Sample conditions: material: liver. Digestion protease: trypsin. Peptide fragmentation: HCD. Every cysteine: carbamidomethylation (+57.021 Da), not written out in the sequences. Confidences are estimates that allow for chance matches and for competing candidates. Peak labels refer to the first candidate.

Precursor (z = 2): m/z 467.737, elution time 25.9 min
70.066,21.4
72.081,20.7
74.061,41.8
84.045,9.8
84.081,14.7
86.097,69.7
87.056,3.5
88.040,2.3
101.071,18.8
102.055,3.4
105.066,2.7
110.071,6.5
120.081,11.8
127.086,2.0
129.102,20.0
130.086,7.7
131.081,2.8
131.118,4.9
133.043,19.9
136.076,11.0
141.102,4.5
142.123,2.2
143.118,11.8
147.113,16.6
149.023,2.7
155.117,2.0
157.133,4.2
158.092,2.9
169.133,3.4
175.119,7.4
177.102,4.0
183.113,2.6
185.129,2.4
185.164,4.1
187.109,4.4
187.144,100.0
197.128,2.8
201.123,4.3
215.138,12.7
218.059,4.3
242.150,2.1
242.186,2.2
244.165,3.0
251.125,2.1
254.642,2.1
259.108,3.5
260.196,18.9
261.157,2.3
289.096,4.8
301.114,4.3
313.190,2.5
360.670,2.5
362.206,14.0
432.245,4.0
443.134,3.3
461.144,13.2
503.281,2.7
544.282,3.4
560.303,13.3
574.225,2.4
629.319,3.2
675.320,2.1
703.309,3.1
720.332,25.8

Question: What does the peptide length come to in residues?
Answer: Number of residues: 9.

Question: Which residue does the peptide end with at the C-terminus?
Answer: Residue: lysine (K).

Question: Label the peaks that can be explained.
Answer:
147.113 y1 +K
260.196 y2 +I
432.245 y4 +GD
503.281 y5 +A
560.303 y6 +G
720.332 y7 +C
360.670 y7²⁺
215.138 b2 +TL
129.102 y1-H2O
130.086 y1-NH3
242.186 y2-H2O
703.309 y7-NH3
197.128 b2-H2O
74.061 a1
187.144 a2
218.059 CG internal
289.096 CGA internal
301.114 GAGD internal
84.081 K-NH3 immonium
86.097 L/I immonium
88.040 D immonium
133.043 C(cam) immonium

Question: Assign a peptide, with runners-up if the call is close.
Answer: TLCGAGDIK
Reliability: high, 99%